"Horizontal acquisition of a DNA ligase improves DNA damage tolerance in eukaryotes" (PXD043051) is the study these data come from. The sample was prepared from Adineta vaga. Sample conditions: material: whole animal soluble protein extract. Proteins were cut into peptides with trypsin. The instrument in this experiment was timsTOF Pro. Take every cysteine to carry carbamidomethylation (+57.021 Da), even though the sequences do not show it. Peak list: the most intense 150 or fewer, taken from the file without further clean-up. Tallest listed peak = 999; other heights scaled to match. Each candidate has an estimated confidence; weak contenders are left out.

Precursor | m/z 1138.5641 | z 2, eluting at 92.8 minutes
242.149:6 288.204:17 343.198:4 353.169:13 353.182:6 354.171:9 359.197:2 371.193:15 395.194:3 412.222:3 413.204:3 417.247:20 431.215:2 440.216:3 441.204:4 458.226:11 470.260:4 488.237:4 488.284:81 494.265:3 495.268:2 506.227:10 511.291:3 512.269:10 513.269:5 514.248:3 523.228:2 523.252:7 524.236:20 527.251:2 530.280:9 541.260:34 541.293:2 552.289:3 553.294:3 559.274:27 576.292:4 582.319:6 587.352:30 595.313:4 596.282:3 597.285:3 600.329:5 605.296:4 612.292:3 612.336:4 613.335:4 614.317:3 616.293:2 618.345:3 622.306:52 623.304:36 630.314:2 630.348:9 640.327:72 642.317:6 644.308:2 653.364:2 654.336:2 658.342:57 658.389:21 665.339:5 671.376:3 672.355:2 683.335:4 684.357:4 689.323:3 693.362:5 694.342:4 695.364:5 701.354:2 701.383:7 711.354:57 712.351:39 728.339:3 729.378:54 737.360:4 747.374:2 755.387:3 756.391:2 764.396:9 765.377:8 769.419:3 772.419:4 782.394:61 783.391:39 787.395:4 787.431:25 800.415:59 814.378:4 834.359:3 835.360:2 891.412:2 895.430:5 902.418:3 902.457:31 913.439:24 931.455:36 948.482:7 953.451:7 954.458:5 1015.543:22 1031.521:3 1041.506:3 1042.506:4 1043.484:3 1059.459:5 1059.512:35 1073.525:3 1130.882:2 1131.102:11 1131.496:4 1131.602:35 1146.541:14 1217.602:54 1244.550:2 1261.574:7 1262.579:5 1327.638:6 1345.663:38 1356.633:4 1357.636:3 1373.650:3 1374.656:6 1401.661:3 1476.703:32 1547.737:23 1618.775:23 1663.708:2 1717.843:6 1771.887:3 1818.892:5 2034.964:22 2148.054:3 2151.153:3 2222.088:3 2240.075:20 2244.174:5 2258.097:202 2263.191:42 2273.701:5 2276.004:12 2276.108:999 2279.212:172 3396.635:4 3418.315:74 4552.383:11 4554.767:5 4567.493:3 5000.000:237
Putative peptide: QLESTVAAMQADLDEAITELK [very likely, 90%]
Modified residues: none | Theoretical neutral mass: 2275.1253 Da | Error: -5.1 ppm | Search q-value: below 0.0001 | Residues the ladder does not order: A11-K21
Fragment assignments: y11 = 1217.602; y12 +Q = 1345.663; y13 +M = 1476.703; y14 +A = 1547.737; y15 +A = 1618.775; y16 +V = 1717.843; y17 +T = 1818.892; y19 +ES = 2034.964; y20 +L = 2148.054; b2 +QL = 242.149; b3 +E = 371.193; b4 +S = 458.226; b5 +T = 559.274; b6 +V = 658.342; b7 +A = 729.378; b8 +A = 800.415; b9 +M = 931.455; b10 +Q = 1059.512; y14-H2O(2+) = 765.377; b3-H2O = 353.182; b4-H2O = 440.216; b4-NH3 = 441.204; b5-H2O = 541.260; b6-H2O = 640.327; b7-H2O = 711.354; b8-H2O = 782.394; b9-H2O = 913.439; b10-H2O = 1041.506; b10-NH3 = 1042.506; a3 = 343.198; a6 = 630.348; a7 = 701.383; a8 = 772.419; a10 = 1031.521; int(LEST) = 431.215; b7-H2O isotope = 712.351; b8-H2O isotope = 783.391